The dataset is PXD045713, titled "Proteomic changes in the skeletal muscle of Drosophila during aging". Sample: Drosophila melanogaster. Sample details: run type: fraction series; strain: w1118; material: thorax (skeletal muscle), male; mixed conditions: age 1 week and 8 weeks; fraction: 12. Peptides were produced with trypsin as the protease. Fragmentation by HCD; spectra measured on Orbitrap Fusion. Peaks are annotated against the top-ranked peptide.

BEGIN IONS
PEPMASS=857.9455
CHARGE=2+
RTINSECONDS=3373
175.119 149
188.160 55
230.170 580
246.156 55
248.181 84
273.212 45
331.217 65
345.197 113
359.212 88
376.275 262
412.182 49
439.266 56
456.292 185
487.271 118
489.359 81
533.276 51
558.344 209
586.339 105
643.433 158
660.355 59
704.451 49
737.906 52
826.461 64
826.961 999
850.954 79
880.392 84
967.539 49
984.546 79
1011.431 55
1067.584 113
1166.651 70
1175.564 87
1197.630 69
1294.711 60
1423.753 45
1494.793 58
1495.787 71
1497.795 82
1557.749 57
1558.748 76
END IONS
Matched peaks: y1+ at 376.275 | y2+ at 489.359 | y4+ at 704.451 | b1+ at 345.197 | b3+ at 533.276 | b6+ at 880.392 | b7+ at 1011.431 | intact tag at 230.170
Candidate: [+229.1629]-DTSMSEMSQLK[+229.1629] [90%]
Mods: a TMT 6/10/11-plex tag on the N-terminus and a TMT 6/10/11-plex tag on K11
Elemental formula: C65[13C]8H125N15[15N]2O25S2
Monoisotopic mass: 1713.8683 Da
Error: +4.7 ppm
Bonds covered: 6 of 10
Observed mass: 1713.876 Da
Order taken from the database: T2-S3, M4-E6, S8-Q9